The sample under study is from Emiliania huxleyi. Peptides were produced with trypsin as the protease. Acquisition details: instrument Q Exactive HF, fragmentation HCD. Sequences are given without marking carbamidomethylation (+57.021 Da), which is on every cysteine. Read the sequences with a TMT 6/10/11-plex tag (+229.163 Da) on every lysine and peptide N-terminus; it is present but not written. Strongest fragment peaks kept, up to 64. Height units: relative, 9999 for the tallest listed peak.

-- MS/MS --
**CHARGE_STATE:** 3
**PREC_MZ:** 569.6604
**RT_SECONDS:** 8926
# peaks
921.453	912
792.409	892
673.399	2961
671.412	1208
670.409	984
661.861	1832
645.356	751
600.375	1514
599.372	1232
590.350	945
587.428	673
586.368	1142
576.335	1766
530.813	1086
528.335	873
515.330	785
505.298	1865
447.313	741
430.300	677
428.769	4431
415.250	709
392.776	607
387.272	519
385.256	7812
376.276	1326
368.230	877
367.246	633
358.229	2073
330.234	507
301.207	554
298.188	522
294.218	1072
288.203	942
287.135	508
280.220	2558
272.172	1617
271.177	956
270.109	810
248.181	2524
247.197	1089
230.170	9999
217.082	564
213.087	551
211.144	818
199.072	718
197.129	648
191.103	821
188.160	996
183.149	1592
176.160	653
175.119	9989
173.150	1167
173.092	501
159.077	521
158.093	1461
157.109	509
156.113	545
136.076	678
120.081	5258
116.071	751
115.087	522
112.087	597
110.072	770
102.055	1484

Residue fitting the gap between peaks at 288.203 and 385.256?
The interval measures 97.053 and matches proline (P), residue mass 97.053.

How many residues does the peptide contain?
The peptide is 11 residues long.

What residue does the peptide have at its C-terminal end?
It is arginine (R).

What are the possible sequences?
KPGDFGFDPLR [almost certain, 99%]

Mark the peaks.
| m/z | ion |
|---|---|
| 175.119 | y1 |
| 288.203 | y2 |
| 385.256 | y3 |
| 587.428 | b1 |
| 294.218 | b1^2 |
| 428.769 | b4^2 |
| 530.813 | b6^2 |
| 661.861 | b8^2 |
| 157.109 | y1-H2O |
| 158.093 | y1-NH3 |
| 271.177 | y2-NH3 |
| 367.246 | y3-H2O |
| 368.230 | y3-NH3 |
| 270.109 | internal PGD |
| 112.087 | R-NH3 immonium |
| 120.081 | F immonium |
| 230.170 | intact tag |
Probable second peptide in the scan: QFASEEISAQVLR (3+), giving y3 387.272, b2 505.298, y4 515.330, b3 576.335, y5 586.368, y6 673.399, b5 792.409, b6 921.453